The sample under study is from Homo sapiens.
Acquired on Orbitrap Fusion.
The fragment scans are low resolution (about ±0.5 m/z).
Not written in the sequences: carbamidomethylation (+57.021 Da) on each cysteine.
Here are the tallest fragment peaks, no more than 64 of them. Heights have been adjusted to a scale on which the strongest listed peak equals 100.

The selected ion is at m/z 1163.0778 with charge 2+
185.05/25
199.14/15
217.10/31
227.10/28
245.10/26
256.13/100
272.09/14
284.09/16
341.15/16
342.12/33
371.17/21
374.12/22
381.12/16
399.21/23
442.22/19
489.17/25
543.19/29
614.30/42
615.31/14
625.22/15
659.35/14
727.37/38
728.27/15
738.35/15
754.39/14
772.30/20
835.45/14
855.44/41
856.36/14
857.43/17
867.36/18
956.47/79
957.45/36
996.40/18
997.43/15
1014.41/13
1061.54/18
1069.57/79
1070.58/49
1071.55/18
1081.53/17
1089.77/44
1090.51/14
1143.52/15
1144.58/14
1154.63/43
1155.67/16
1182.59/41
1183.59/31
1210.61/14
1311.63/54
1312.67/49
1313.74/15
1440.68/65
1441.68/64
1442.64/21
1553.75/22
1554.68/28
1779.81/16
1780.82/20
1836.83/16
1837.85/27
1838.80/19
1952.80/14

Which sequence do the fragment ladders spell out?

The precursor appears at m/z 1163.0778 with charge 2+; its neutral mass is 2324.141 Da.

We read the y series from the C-terminus, starting from water plus a proton (19.018):
y? 185.05: +166.03 = residues left unassigned
y? 256.13: +71.08 = A
y? 371.17: +115.04 = D
y? 442.22: +71.05 = A
y? 543.19: +100.97 = T
y? 614.30: +71.11 = A
y? 727.37: +113.07 = L/I
y? 855.44: +128.07 = K/Q
y? 956.47: +101.03 = T
y? 1069.57: +113.10 = L/I
y? 1182.59: +113.02 = L/I
y? 1311.63: +129.04 = E
y? 1440.68: +129.05 = E
y? 1553.75: +113.07 = L/I
y? 1779.81: +226.06 = a gap consistent with E + P, or L/I + L/I
y? 1836.83: +57.02 = G
Taking the last y ion from MH+ leaves 488.32 = residues left unassigned

b ladder from the N-terminus, baseline proton = 1.007:
b2 245.10: +244.09 = a gap consistent with D + E, or F + P, or L/I + M, or M(+15.99) + P
b3 374.12: +129.02 = E
b4 489.17: +115.05 = D
b? 772.30: +283.13 = a gap consistent with P + W
b? 1014.41: +242.11 = a gap consistent with E + L/I, or K/Q + N
b? 1143.52: +129.11 = E

What the steps support is [244.09]EDG[226.06]LEELLT(K/Q)LATADA[166.03]; they leave the rest open. Leu and Ile weigh the same, so both are written L.

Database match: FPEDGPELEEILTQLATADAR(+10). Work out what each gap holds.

FP weighs 244.121, for the gap of 244.09.
PE weighs 226.095, for the gap of 226.06.
R(+10) weighs 166.109, for the gap of 166.03.
Its calculated mass is 2324.141 Da, and the precursor gives 2324.141.

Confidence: secure
Assignments: [(185.05, "y1 +R(+10)"), (256.13, "y2 +A"), (371.17, "y3 +D"), (442.22, "y4 +A"), (543.19, "y5 +T"), (614.30, "y6 +A"), (727.37, "y7 +L"), (855.44, "y8 +Q"), (956.47, "y9 +T"), (1069.57, "y10 +L"), (1182.59, "y11 +I"), (1311.63, "y12 +E"), (1440.68, "y13 +E"), (1553.75, "y14 +L"), (1779.81, "y16 +PE"), (1836.83, "y17 +G"), (1089.77, "y20^2+ +PED"), (245.10, "b2 +FP"), (374.12, "b3 +E"), (489.17, "b4 +D"), (772.30, "b7 +GPE"), (1014.41, "b9 +LE"), (1143.52, "b10 +E"), (227.10, "b2-18"), (625.22, "b6-18"), (754.39, "b7-18"), (867.36, "b8-18"), (996.40, "b9-18"), (217.10, "a2"), (857.43, "a8"), (615.31, "y6 iso1"), (728.27, "y7 iso1"), (856.36, "y8 iso1"), (957.45, "y9 iso1"), (997.43, "b9-18 iso1"), (1070.58, "y10 iso1"), (1183.59, "y11 iso1"), (1312.67, "y12 iso1"), (1441.68, "y13 iso1"), (1780.82, "y16 iso1")]